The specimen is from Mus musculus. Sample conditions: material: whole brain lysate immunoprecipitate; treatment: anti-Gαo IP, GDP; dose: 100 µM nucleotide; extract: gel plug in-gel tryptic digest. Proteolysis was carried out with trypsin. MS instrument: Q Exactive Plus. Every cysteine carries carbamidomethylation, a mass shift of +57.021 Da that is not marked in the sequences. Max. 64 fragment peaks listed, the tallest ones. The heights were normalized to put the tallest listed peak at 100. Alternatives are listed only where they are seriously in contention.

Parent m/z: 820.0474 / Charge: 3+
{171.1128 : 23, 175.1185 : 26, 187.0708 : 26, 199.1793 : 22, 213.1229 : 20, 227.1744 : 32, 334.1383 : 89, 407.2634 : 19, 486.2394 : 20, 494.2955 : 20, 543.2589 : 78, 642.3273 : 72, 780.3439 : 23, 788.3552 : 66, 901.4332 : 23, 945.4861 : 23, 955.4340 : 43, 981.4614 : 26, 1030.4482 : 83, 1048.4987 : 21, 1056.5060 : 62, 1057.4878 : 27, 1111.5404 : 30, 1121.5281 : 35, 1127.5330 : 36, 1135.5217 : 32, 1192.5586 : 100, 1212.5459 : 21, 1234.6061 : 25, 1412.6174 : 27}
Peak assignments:
ion	m/z
y3	407.2634
y4	494.2955
y9	1056.5060
y10	1127.5330
b2	213.1229
b4	486.2394
b5	543.2589
b6	642.3273
b10	1030.4482
Match: (+26)-VSCLGVTDDGMAVATGSW(ox)DSFLK, 0.40
Neutral mass: 2457.120 Da